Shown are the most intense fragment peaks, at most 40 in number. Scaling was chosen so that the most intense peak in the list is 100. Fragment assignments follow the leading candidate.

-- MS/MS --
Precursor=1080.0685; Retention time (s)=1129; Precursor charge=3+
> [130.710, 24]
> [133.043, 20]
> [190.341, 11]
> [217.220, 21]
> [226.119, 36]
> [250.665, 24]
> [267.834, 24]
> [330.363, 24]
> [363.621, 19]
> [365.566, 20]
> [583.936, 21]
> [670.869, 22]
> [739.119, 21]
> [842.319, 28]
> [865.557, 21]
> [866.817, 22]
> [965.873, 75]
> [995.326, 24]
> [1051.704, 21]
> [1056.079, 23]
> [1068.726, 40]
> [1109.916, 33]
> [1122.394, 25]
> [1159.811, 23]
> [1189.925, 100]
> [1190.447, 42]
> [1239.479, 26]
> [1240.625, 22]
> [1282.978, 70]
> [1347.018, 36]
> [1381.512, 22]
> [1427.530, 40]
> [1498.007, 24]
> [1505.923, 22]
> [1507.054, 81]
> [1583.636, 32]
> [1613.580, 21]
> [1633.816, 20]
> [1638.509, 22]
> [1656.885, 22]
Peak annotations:
immonium C(cam)	133.04
b2	226.12
b7-H2O	842.32
y13++	866.82
y15++	965.87
y17++	1109.92
y18++	1189.93
y19++	1239.48
y20++	1282.98
y21++	1347.02
y23++	1507.05
ID: PQC(+57.02)C(+57.02)QSVC(+57.02)C(+57.02)QPTC(+57.02)SRPSC(+57.02)C(+57.02)QTTC(+57.02)C(+57.02)R
Estimated confidence: 90%
Elemental formula: C118H196N44O45S9 | Error: -1.6 ppm | Share of listed intensity explained: 43% | Backbone bonds with an ion: 8 of 24 | Residues whose order the peaks leave open: P1-Q2, C9-Q10, P11-T12, C13-R25

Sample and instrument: Sample details: run type: standard. These are HCD spectra. Sample: chemically synthesised peptides.